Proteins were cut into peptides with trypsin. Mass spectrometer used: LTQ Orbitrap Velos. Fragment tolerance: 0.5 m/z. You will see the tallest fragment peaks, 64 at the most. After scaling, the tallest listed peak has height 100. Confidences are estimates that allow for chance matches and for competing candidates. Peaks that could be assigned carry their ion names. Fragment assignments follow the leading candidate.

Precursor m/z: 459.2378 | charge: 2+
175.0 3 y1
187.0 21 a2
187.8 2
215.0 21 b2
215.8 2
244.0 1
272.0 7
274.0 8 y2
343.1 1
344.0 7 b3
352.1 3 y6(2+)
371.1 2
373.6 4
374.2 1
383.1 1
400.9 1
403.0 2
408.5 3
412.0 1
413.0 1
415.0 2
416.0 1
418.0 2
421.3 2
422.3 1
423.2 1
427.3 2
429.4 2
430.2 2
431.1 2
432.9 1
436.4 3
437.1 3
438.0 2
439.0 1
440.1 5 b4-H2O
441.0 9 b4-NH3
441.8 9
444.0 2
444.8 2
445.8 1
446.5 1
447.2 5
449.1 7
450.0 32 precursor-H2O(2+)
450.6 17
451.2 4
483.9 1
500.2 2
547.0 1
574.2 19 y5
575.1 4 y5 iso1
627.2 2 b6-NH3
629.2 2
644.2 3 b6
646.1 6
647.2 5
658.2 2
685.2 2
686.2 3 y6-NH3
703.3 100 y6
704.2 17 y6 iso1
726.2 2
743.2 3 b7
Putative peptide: TLENGEVR, probability 0.95
Monoisotopic mass: 916.4614 Da | Precursor error: -0.4 ppm | Intensity explained: 67% | Bond coverage: 4 of 7 | Precursor neutral mass: 916.461 Da